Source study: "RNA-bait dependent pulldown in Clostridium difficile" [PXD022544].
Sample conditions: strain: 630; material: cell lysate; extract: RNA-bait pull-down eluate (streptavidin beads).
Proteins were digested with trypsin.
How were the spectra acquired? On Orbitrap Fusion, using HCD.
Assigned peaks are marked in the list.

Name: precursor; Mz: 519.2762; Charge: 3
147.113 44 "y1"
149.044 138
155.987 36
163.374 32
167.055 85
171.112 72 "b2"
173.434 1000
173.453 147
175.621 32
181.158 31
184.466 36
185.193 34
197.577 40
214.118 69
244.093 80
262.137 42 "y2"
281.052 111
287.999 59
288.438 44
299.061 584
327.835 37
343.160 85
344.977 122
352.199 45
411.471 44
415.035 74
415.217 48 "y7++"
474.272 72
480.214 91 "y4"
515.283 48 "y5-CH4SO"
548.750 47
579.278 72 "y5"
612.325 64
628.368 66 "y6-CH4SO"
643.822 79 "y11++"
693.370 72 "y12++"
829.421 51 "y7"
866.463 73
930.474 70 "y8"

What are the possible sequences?
GIVNEITHIVAM(+15.99)DK
Chance of being right: 99%